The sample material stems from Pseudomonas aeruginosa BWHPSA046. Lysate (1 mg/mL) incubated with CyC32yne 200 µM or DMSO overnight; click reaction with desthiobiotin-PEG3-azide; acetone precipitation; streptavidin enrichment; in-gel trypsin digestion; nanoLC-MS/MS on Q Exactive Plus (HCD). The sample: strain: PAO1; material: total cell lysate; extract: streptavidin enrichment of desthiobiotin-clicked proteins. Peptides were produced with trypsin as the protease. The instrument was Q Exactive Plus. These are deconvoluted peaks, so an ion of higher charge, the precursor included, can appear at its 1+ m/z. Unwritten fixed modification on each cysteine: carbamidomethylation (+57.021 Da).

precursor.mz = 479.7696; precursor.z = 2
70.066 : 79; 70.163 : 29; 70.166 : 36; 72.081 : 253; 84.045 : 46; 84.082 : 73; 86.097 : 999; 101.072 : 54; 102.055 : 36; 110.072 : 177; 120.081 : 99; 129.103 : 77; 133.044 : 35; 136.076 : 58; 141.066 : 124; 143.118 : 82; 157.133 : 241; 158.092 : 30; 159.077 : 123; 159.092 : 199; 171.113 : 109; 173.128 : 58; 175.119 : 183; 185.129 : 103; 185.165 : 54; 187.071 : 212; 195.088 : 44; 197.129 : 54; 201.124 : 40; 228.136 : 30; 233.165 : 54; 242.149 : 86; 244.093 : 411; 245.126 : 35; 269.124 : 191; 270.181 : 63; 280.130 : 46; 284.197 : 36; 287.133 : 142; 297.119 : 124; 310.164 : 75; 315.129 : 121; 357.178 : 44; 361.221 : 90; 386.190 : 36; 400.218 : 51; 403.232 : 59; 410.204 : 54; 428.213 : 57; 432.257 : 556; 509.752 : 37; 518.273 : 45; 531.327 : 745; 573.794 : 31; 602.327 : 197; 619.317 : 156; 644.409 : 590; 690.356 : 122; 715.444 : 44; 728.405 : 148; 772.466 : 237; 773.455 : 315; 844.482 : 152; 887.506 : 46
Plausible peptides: {"ADGALVAVSR": "very high"}
Modifications: none; Chemical formula: C40H71N13O14; Mass error: +0.3 ppm; Intensity explained: 66%; Backbone bonds with an ion: 8 of 9; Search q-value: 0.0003; Source protein: DNA-directed RNA polymerase subunit beta' (rpoC, Q9HWC9); Neutral mass: 957.525 Da
Peak annotations: 72.081 = V immonium, 86.097 = L/I immonium, 143.118 = internal VA-CO, 157.133 = internal AL-CO, 158.092 = y1-NH3, 159.077 = a2, 171.113 = internal VA, 175.119 = y1, 185.129 = internal AL, 187.071 = b2, 242.149 = internal GAL, 244.093 = b3, 245.126 = y2-NH3, 270.181 = internal VAV, 284.197 = internal ALV, 287.133 = a4, 297.119 = b4-H2O, 315.129 = b4, 357.178 = internal DGAL, 361.221 = y3, 400.218 = a5, 410.204 = b5-H2O, 428.213 = b5, 432.257 = y4, 531.327 = y5, 644.409 = y6, 715.444 = y7, 772.466 = y8, 887.506 = y9